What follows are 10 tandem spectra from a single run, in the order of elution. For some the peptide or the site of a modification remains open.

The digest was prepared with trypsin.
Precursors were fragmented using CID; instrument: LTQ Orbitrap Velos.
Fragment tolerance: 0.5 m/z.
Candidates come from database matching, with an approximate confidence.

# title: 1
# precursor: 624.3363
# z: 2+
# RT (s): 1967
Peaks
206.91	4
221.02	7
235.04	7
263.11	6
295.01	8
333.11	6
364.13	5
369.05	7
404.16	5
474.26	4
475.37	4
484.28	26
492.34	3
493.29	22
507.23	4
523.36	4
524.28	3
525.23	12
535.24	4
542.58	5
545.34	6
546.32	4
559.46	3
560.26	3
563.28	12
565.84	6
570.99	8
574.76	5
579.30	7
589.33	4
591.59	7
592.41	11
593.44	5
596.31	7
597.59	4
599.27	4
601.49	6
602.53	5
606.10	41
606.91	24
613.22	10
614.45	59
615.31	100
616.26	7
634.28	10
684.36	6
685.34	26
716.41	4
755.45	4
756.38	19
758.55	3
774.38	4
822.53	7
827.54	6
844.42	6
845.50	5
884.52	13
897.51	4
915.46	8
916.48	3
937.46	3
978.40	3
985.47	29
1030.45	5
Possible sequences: {"VYTQAAPLAN(deam)KA": "95%"}
Ions assigned:
235.04	a2+
263.11	b2+
333.11	y3+
364.13	b3+
404.16	y4+
474.26	b4-H2O+
484.28	y10-H2O++
492.34	b4+
493.29	y10++
535.24	a5+
563.28	b5+
574.76	y11++
596.31	y6-H2O+
614.45	y6+
615.31	p-H2O++
634.28	b6+
685.34	y7+
756.38	y8+
844.42	b8+
884.52	y9+
897.51	b9-H2O+
915.46	b9+
916.48	b9+ 13C
985.47	y10+
1030.45	b10+

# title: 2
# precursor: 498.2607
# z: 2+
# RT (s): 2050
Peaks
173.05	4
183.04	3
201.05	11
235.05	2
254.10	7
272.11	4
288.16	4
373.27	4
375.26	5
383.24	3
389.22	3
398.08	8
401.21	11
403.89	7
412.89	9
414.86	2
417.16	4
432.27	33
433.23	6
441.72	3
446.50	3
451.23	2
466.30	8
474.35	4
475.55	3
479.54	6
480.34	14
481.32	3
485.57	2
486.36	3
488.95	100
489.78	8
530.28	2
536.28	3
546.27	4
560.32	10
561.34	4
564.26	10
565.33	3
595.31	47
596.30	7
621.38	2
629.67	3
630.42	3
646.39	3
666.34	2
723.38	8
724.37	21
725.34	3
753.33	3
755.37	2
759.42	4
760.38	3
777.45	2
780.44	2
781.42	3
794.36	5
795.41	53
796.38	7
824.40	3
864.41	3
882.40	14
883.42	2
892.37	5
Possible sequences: {"LSAQ(deam)YGSLR": "99%"}
Ions assigned:
173.05	a2+
183.04	b2-H2O+
201.05	b2+
254.10	b3-H2O+
272.11	b3+
288.16	y2+
375.26	y3+
383.24	b4-H2O+
401.21	b4+
432.27	y4+
433.23	y4+ 13C
488.95	p-H2O++
536.28	a5+
546.27	b5-H2O+
564.26	b5+
565.33	b5+ 13C
595.31	y5+
596.30	y5+ 13C
621.38	b6+
724.37	y6+
725.34	y6+ 13C
777.45	y7-H2O+
795.41	y7+
796.38	y7+ 13C
864.41	y8-H2O+
882.40	y8+
883.42	y8+ 13C

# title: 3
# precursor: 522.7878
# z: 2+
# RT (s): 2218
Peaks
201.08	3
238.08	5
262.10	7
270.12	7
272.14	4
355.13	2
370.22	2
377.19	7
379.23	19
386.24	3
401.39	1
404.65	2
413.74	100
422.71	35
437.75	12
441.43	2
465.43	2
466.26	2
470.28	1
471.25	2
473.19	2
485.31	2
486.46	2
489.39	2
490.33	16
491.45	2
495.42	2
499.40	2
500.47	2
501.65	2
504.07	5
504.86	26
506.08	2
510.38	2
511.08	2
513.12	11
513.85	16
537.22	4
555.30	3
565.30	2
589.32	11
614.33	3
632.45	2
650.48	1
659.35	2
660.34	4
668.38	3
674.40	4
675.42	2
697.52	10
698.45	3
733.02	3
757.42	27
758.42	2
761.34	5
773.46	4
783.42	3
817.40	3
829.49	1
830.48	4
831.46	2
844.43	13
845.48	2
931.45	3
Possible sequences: {"LSSPAVLN(deam)SR": "99%"}
Ions assigned:
201.08	b2+
262.10	y2+
270.12	b3-H2O+
377.19	y3+
379.23	y7++
413.74	y8-H2O++
422.71	y8++
473.19	y4-NH3+
490.33	y4+
491.45	y4+ 13C
513.85	p-H2O++
537.22	b6-H2O+
555.30	b6+
589.32	y5+
660.34	y6+
668.38	b7+
757.42	y7+
758.42	y7+ 13C
783.42	b8+
844.43	y8+
845.48	y8+ 13C
931.45	y9+

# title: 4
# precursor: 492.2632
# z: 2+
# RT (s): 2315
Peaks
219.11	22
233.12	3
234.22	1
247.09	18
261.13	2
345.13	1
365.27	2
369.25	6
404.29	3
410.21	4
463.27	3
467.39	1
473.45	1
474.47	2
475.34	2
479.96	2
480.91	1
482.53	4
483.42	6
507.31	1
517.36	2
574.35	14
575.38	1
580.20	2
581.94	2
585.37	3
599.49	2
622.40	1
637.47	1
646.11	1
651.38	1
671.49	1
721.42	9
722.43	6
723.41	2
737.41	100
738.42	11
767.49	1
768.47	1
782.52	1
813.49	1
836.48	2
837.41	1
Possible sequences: {"M(ox)VYVKAQ(deam)K": "85%"}
Ions assigned:
219.11	a2+
247.09	b2+
369.25	y6++
410.21	b3+
483.42	p-H2O++
574.35	y5+
575.38	y5+ 13C
737.41	y6+
738.42	y6+ 13C

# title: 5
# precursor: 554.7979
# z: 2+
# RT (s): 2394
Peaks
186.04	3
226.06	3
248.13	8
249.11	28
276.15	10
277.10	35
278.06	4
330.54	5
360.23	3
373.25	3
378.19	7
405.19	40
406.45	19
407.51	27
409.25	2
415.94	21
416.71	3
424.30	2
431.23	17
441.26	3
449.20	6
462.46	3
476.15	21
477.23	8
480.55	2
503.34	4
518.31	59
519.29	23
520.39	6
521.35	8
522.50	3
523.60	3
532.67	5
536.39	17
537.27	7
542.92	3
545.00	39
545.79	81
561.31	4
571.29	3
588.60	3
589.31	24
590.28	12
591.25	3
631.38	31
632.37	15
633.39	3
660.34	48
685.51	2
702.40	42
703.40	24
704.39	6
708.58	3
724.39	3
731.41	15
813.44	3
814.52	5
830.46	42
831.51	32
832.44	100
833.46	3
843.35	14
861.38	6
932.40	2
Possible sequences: {"FEQAIIETR picked at isotope +2": "98%"}
Ions assigned:
249.11	a2+
276.15	y2+
277.10	b2+
405.19	y3+ or b3+
415.94	y7++
476.15	b4+
477.23	b4+ 13C
518.31	y4+
519.29	y4+ 13C
545.00	p-H2O++
561.31	a5+
571.29	b5-H2O+
589.31	b5+
590.28	b5+ 13C
631.38	y5+
632.37	y5+ 13C
702.40	y6+
703.40	y6+ 13C
830.46	y7+
932.40	b8+

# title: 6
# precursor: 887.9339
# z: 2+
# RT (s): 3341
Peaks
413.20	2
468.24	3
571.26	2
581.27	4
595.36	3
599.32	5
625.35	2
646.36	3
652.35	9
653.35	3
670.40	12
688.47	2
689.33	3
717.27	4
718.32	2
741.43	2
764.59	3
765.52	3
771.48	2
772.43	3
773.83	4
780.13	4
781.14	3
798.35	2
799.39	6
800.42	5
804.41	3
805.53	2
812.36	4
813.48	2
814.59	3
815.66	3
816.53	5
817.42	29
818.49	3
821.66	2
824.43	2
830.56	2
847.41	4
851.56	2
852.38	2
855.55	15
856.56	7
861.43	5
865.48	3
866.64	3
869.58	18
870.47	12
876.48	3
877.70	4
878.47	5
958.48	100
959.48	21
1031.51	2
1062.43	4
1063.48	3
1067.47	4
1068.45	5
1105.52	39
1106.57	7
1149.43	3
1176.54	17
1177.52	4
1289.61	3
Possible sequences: {"Q(deam)VQELAFPGSAQDVER": "95%"}
Ions assigned:
468.24	b4-H2O+
571.26	a5+
581.27	b5-H2O+
599.32	b5+
646.36	y5+
652.35	b6-H2O+
670.40	b6+
717.27	y6+
718.32	y6+ 13C
799.39	b7-H2O+
804.41	y7+
805.53	y7+ 13C
817.42	b7+
818.49	b7+ 13C
861.43	y8+
958.48	y9+
959.48	y9+ 13C
1105.52	y10+
1106.57	y10+ 13C
1176.54	y11+
1177.52	y11+ 13C
1289.61	y12+

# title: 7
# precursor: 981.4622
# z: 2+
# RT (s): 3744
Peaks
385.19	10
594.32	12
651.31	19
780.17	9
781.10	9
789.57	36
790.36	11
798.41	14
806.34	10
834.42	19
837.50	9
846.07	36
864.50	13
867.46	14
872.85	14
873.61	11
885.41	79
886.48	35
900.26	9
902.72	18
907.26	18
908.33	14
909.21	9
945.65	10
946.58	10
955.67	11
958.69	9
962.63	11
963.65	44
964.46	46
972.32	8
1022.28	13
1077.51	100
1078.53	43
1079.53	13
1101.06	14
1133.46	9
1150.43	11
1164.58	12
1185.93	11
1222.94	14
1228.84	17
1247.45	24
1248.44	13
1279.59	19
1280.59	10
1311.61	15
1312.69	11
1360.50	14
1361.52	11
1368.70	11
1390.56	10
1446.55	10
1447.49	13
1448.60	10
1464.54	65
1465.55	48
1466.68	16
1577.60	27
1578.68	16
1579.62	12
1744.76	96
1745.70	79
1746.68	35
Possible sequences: {"ASIILGQEQDSFGGGFDAK, carrying a sodium ion in place of a proton (+21.982 Da) at an undetermined site": "90%"}
Ions assigned:
385.19	b4+
594.32	y6+
651.31	y7+
789.57	y15++
798.41	y8+
806.34	a8+
834.42	b8+
846.07	y16++
885.41	y9+
886.48	y9+ 13C
902.72	y17++
962.63	b9+
972.32	p-H2O++
1077.51	b10+
1078.53	b10+ 13C
1164.58	b11+
1279.59	y12+
1280.59	y12+ 13C
1311.61	b12+
1312.69	b12+ 13C
1368.70	b13+
1390.56	y13-NH3+
1446.55	y14-H2O+
1464.54	y14+
1465.55	y14+ 13C
1577.60	y15+
1578.68	y15+ 13C
1744.76	b17+
1745.70	b17+ 13C

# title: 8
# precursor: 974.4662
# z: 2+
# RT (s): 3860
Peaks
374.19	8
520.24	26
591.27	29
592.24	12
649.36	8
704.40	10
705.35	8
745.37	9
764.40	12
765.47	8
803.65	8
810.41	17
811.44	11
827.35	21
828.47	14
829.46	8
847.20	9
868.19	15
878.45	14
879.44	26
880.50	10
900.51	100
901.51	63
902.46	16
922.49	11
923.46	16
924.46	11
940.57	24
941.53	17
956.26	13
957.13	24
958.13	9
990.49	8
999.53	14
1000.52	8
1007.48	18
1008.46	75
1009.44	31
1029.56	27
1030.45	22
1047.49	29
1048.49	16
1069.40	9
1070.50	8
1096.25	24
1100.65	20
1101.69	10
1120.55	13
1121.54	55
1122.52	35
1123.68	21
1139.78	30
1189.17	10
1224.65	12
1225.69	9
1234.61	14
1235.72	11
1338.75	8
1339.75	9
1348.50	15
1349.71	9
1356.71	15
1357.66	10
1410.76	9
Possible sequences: {"NVEEQNLIEN(deam)DFQNLK": "80%", "NVEEQNLIENDFQ(deam)NLK": "5%"}
These differ only in where the modification sits.
Ions assigned (top candidate):
374.19	y3+
649.36	y5+
764.40	y6+
803.65	y13++
810.41	b7-NH3+
811.44	b7-NH3+ 13C
827.35	b7+
828.47	b7+ 13C
868.19	y14++
879.44	y7+
880.50	y7+ 13C
922.49	b8-H2O+
923.46	b8-NH3+
924.46	b8-NH3+ 13C
940.57	b8+
941.53	b8+ 13C
990.49	y8-H2O+
1008.46	y8+
1009.44	y8+ 13C
1069.40	b9+
1121.54	y9+
1122.52	y9+ 13C
1234.61	y10+
1235.72	y10+ 13C

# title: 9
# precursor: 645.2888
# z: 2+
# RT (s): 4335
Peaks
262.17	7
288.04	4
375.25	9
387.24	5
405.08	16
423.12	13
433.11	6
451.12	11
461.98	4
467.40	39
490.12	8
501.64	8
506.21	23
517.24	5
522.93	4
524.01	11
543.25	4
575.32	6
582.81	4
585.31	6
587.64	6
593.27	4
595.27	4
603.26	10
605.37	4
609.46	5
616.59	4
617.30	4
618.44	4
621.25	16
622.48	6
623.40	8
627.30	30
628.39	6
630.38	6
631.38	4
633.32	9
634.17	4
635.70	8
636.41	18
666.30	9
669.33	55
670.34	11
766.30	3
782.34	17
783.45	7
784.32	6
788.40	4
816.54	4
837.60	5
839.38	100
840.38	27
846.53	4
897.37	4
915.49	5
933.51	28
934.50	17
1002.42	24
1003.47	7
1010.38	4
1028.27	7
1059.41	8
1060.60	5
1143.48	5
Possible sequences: {"DN(deam)GYGLYMLDK": "95%"}
Ions assigned:
262.17	y2+
288.04	b3+
375.25	y3+
423.12	a4+
433.11	b4-H2O+
451.12	b4+
490.12	b5-H2O+
506.21	y4+
603.26	b6-H2O+
621.25	b6+
636.41	p-H2O++
669.33	y5+
670.34	y5+ 13C
766.30	b7-H2O+
782.34	y6+
783.45	y6+ 13C
839.38	y7+
840.38	y7+ 13C
897.37	b8-H2O+
1002.42	y8+
1003.47	y8+ 13C
1010.38	b9-H2O+
1059.41	y9+
1060.60	y9+ 13C
1143.48	b10+

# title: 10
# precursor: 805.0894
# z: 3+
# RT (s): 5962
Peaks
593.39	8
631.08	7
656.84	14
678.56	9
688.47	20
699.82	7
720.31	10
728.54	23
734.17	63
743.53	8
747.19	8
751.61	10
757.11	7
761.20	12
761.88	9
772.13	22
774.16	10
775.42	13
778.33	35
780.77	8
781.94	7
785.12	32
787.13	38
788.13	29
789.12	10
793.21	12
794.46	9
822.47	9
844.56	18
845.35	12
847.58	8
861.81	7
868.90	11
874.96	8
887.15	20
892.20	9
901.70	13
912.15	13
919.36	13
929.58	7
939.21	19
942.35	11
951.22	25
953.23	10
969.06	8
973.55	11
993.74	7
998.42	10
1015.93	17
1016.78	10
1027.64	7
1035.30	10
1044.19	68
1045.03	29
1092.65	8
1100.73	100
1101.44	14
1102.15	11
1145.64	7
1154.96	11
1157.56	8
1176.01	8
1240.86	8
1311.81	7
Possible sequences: {"VLLGEEEEQRQQEGVIVELSK picked at isotope +1": "65%", "VLLGEEEEQRQ(deam)QEGVIVELSK": "10%", "VLLGEEEEQ(deam)RQQEGVIVELSK": "5%"}
Ions assigned (top candidate):
688.47	y6+
720.31	b12++
734.17	y19+++
785.12	b13++
787.13	y7+
844.56	y8+
919.36	b16++
951.22	y16++
969.06	b17++
973.55	y9+
1015.93	y17++
1027.64	b9+
1044.19	y18++
1100.73	y19++
1101.44	y10+
1157.56	y20++
1311.81	b11+